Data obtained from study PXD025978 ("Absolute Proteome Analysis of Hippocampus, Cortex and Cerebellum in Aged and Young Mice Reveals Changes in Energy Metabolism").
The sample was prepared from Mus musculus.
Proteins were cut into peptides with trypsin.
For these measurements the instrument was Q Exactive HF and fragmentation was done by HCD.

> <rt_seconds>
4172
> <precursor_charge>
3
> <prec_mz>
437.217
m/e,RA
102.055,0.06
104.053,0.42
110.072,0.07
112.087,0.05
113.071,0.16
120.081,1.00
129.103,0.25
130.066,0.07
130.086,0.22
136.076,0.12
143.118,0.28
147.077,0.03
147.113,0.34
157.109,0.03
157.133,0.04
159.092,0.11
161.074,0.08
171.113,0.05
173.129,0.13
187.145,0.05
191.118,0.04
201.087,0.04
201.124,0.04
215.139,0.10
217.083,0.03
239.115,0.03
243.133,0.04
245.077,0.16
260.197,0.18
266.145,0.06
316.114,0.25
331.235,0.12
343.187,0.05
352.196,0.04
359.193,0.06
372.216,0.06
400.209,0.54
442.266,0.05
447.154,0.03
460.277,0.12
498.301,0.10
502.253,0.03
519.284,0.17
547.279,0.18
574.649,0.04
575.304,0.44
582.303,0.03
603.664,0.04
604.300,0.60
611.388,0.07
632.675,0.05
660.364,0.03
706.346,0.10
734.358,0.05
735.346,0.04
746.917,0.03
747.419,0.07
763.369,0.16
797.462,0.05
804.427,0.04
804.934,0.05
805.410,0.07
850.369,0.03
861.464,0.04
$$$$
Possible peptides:
  RWGFGMDEALK - near certain, 99%
Mods: none; Chemical formula: C59H88N16O16S; Intensity explained: 71%; Cleavages seen: 9 of 10; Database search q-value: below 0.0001; Protein: Regulator of G-protein signaling 7 (Rgs7, O54829); Residues: 329-339; Measured neutral mass: 1308.629 Da; Order not shown by the fragments: R1-W2
Annotated peaks:
102.055 → Imm-E
104.053 → Imm-M
112.087 → Imm-R-NH3
120.081 → Imm-F
129.103 → y(1)-H2O
130.086 → y(1)-NH3
147.113 → y(1)
159.092 → Imm-W
201.087 → int EA
217.083 → int DE-CO
245.077 → int DE
260.197 → y(2)
316.114 → int DEA
331.235 → y(3)
343.187 → b(2)
372.216 → a(3)
400.209 → b(3)
442.266 → y(4)-H2O
447.154 → int MDEA
460.277 → y(4)
519.284 → a(4)
547.279 → b(4)
575.304 → y(5)
604.300 → b(5)
706.346 → y(6)
735.346 → b(6)
763.369 → y(7)
850.369 → b(7)